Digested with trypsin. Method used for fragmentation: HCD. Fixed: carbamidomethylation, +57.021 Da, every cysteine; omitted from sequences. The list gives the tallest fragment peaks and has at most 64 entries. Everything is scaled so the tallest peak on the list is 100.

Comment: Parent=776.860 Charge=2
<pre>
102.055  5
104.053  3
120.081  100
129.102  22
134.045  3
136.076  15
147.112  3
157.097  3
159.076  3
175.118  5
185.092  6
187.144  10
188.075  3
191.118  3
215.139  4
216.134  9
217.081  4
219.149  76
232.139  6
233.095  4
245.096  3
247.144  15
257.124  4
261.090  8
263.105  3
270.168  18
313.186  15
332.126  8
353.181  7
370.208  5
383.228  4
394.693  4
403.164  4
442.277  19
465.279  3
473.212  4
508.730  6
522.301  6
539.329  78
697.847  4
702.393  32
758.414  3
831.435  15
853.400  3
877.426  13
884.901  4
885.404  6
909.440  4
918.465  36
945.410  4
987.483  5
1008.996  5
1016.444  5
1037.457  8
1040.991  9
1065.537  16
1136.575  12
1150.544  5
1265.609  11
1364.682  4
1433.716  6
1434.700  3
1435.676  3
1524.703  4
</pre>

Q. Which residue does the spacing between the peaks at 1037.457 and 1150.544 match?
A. The distance between the peaks is 113.087, which fits the residue mass of leucine or isoleucine (L/I), 113.084.

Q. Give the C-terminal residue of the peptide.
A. That is lysine (K).

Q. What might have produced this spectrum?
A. MEAALCPFELDEK (99%)

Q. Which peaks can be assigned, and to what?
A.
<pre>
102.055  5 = immonium E
104.053  3 = immonium M
120.081  100 = immonium F
129.102  22 = y1-H2O
134.045  3 = unknown
136.076  15 = unknown
147.112  3 = y1
157.097  3 = unknown
159.076  3 = unknown
175.118  5 = unknown
185.092  6 = unknown
187.144  10 = unknown
188.075  3 = unknown
191.118  3 = unknown
215.139  4 = unknown
216.134  9 = unknown
217.081  4 = unknown
219.149  76 = unknown
232.139  6 = unknown
233.095  4 = a2
245.096  3 = unknown
247.144  15 = unknown
257.124  4 = unknown
261.090  8 = b2
263.105  3 = unknown
270.168  18 = unknown
313.186  15 = unknown
332.126  8 = b3
353.181  7 = unknown
370.208  5 = unknown
383.228  4 = unknown
394.693  4 = unknown
403.164  4 = b4
442.277  19 = unknown
465.279  3 = unknown
473.212  4 = unknown
508.730  6 = unknown
522.301  6 = unknown
539.329  78 = unknown
697.847  4 = unknown
702.393  32 = unknown
758.414  3 = unknown
831.435  15 = unknown
853.400  3 = unknown
877.426  13 = y7
884.901  4 = unknown
885.404  6 = unknown
909.440  4 = unknown
918.465  36 = unknown
945.410  4 = unknown
987.483  5 = unknown
1008.996  5 = unknown
1016.444  5 = unknown
1037.457  8 = y8
1040.991  9 = unknown
1065.537  16 = unknown
1136.575  12 = unknown
1150.544  5 = y9
1265.609  11 = unknown
1364.682  4 = unknown
1433.716  6 = unknown
1434.700  3 = unknown
1435.676  3 = unknown
1524.703  4 = unknown
</pre>